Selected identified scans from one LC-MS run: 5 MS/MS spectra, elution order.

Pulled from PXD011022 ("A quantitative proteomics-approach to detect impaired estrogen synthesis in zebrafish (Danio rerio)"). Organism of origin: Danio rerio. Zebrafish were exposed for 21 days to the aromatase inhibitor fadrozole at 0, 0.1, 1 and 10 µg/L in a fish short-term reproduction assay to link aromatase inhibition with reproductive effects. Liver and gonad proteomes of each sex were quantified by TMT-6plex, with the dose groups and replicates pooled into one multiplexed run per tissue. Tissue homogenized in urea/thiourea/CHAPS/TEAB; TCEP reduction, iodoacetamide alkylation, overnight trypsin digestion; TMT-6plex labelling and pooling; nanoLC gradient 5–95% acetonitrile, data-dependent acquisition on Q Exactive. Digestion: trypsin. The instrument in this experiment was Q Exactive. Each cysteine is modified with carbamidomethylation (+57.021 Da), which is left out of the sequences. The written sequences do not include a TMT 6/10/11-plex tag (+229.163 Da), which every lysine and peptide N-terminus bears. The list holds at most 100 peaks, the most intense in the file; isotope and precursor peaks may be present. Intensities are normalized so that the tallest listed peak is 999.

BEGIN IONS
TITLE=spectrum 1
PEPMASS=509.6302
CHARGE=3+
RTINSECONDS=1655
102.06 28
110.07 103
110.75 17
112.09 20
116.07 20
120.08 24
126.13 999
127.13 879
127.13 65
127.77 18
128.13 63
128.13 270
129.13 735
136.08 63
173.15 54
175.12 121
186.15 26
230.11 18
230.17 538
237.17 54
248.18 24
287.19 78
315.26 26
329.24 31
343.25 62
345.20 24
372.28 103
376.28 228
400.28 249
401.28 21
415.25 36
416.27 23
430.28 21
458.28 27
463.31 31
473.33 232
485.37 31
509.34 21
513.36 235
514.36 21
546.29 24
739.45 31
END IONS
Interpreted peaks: 376.28 [y1+ +K], 473.33 [y2+ +P], 237.17 [y2++], 287.19 [b1+ +G], 400.28 [b2+ +I], 513.36 [b3+ +I], 739.45 [b5+ +PE], 372.28 [a2+], 485.37 [a3+], 102.06 [immonium E], 230.17 [intact tag], 126.13 [reporter ion], 127.13 [reporter ion], 127.13 [reporter ion], 128.13 [reporter ion], 128.13 [reporter ion], 129.13 [reporter ion], 401.28 [b2+ isotope], 514.36 [b3+ isotope]
Interpretation: GIIPEADEPK, very high

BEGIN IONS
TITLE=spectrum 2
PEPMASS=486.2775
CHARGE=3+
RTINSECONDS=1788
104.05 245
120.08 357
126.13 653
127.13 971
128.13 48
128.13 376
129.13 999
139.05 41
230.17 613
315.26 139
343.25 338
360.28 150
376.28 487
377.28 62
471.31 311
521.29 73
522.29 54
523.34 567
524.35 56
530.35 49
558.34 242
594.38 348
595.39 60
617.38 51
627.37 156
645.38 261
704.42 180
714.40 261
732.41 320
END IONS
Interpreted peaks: 376.28 [y1+ +K], 523.34 [y2+ +F], 594.38 [y3+ +A], 343.25 [b1+ +I], 471.31 [b2+ +Q], 558.34 [b3+ +S], 645.38 [b4+ +S], 732.41 [b5+ +S], 627.37 [b4-H2O+], 714.40 [b5-H2O+], 315.26 [a1+], 530.35 [a3+], 617.38 [a4+], 704.42 [a5+], 104.05 [immonium M], 120.08 [immonium F], 230.17 [intact tag], 126.13 [reporter ion], 127.13 [reporter ion], 128.13 [reporter ion], 128.13 [reporter ion], 129.13 [reporter ion], 377.28 [y1+ isotope], 524.35 [y2+ isotope], 595.39 [y3+ isotope]
Interpretation: IQSSSMAFK, very high

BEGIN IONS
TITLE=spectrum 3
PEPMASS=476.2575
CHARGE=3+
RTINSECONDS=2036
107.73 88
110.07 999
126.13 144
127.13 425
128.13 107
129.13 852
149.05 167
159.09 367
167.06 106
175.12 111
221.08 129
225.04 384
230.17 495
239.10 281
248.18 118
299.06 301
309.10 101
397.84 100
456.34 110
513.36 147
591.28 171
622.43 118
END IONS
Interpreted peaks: 175.12 [y1+ +R], 591.28 [y5+], 456.34 [b2+ +LL], 513.36 [b3+ +G], 110.07 [immonium H], 159.09 [immonium W], 230.17 [intact tag], 126.13 [reporter ion], 127.13 [reporter ion], 128.13 [reporter ion], 129.13 [reporter ion]
Interpretation: LLGHWEESAR, high

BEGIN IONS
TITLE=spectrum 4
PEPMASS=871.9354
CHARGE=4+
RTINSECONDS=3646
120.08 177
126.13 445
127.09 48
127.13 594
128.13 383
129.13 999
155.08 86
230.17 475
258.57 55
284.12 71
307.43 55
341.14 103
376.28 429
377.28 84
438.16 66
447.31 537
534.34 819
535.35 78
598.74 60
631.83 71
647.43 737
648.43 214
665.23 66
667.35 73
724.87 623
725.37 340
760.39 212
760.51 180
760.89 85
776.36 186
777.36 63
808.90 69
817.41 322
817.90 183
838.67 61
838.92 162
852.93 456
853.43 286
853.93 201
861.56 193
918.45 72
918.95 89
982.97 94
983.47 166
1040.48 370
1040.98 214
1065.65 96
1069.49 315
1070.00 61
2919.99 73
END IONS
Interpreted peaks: 376.28 [y1+ +K], 447.31 [y2+ +A], 534.34 [y3+ +S], 647.43 [y4+ +L], 760.51 [y5+ +I], 861.56 [y6+ +T], 1065.65 [y8+ +GF], 776.36 [b5+], 631.83 [b7++ +KE], 667.35 [b8++ +A], 724.87 [b9++ +D], 760.39 [b10++ +A], 817.41 [b11++ +N], 852.93 [b12++ +A], 918.45 [b13++ +M], 982.97 [b14++ +E], 1040.48 [b15++ +D], 127.09 [int GP-CO], 155.08 [int GP], 284.12 [int PGE], 341.14 [int GPGE], 120.08 [immonium F], 230.17 [intact tag], 126.13 [reporter ion], 127.13 [reporter ion], 128.13 [reporter ion], 129.13 [reporter ion], 377.28 [y1+ isotope], 535.35 [y3+ isotope], 648.43 [y4+ isotope], 725.37 [b9++ isotope], 760.89 [b10++ isotope], 777.36 [b5+ isotope], 817.90 [b11++ isotope], 853.43 [b12++ isotope], 853.93 [b12++ 2nd isotope], 918.95 [b13++ isotope], 983.47 [b14++ isotope], 1040.98 [b15++ isotope]
Interpretation: STENDKEADANAMEDGPGEGFTILSAK, very high

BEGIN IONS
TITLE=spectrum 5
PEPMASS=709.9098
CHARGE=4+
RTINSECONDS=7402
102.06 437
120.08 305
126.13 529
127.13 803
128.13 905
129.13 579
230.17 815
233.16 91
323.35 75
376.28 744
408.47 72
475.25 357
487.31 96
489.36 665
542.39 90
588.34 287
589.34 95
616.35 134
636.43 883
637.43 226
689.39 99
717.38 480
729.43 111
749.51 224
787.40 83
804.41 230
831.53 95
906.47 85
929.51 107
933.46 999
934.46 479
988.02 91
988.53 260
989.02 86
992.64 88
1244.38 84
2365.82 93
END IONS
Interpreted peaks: 376.28 [y1+ +K], 489.36 [y2+ +L], 636.43 [y3+ +F], 749.51 [y4+ +I], 475.25 [b2+ +MN], 588.34 [b3+ +L], 717.38 [b4+ +E], 804.41 [b5+ +S], 933.46 [b6+ +E], 988.02 [b13++], 689.39 [a4+], 487.31 [int KE], 542.39 [int ALK], 616.35 [int KEE], 729.43 [int LKEE], 102.06 [immonium E], 120.08 [immonium F], 230.17 [intact tag], 126.13 [reporter ion], 127.13 [reporter ion], 128.13 [reporter ion], 129.13 [reporter ion], 589.34 [b3+ isotope], 637.43 [y3+ isotope], 934.46 [b6+ isotope]
Interpretation: MNLESEIEALKEELIFLK, very high